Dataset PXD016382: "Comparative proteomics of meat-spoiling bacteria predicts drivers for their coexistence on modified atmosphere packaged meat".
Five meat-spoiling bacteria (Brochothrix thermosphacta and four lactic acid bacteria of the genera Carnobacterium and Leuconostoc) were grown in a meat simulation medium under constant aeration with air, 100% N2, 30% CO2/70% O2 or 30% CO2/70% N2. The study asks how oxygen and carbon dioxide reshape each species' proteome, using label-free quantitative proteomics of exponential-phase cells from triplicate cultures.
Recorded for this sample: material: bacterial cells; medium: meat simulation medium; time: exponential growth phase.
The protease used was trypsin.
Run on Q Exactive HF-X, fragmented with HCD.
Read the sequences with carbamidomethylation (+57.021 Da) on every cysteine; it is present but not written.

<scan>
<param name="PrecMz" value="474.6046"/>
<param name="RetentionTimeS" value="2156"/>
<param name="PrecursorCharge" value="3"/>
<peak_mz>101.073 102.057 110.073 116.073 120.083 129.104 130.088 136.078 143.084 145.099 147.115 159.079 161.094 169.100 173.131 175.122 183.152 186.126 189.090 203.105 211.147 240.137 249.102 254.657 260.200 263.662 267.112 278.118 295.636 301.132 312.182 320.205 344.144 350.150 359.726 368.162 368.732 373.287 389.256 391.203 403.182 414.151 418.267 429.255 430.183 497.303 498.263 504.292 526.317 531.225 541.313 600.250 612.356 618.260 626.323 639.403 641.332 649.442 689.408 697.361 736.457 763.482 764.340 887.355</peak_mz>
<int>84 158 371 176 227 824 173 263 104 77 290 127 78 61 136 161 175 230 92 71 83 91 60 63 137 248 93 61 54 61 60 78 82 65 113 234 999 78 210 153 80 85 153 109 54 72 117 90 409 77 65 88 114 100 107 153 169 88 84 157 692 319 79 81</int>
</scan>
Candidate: KGVQQALAQWHR
Reliability: 0.90
Lower-ranked matches: none found
Elemental formula: C63H100N22O16
Bond coverage: 8 of 11
Source protein: Ribonuclease HII (rnhB, A0A1D2LY78)
Species: Brochothrix thermosphacta
Annotated peaks:
101.07,Q immonium
110.07,H immonium
169.10,b2-NH3
175.12,y1
186.13,b2
312.18,y2
498.26,y3
541.31,b5
612.36,b6
626.32,y4
697.36,y5